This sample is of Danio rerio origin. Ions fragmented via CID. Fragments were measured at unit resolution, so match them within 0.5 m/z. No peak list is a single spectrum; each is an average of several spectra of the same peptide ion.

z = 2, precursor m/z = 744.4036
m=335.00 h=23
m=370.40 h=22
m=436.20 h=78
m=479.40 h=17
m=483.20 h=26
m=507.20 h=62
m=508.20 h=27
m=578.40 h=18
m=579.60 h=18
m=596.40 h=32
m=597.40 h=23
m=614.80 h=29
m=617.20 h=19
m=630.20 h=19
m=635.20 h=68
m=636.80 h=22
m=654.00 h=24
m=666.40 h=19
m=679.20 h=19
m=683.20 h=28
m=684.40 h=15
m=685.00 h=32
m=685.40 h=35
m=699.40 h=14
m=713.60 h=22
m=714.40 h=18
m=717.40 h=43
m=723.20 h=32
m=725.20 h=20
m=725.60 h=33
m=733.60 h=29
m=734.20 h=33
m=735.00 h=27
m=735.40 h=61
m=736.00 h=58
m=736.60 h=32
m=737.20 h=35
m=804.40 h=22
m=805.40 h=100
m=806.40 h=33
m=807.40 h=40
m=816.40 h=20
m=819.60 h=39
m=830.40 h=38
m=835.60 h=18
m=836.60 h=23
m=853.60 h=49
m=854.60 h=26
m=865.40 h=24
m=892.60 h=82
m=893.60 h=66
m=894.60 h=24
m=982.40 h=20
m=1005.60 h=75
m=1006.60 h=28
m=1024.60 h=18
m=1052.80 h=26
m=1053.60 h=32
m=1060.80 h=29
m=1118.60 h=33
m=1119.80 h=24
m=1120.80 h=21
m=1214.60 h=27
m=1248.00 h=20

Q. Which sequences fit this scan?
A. LQQILSGLQATC[Carbamidomethyl]R (0.99)

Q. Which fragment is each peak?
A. 805.40 is y7 | 892.60 is y8 | 436.20 is y3 | 1005.60 is y9 | 635.20 is y5 | 507.20 is y4 | 735.40 is precursor-18(2+) | 853.60 is b8 | 1118.60 is y10 | 806.40 is y7 iso1 | 596.40 is b5 | 1006.60 is y9 iso1 | 508.20 is y4 iso1 | 854.60 is b8 iso1 | 483.20 is b4 | 666.40 is b6-17 | 835.60 is b8-18 | 1024.60 is a10 | 578.40 is b5-18

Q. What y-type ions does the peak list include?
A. y3, y4, y5, y7, y8, y9 and y10.

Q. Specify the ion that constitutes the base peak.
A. m/z 805.40 is assigned as y7, that is, the last 7 residues (GLQATCR), charge 1+.

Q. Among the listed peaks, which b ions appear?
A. b4, b5 and b8.

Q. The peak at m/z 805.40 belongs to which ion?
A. Ion y7 is the peak at m/z 805.40: the last 7 residues (GLQATCR), charge 1+.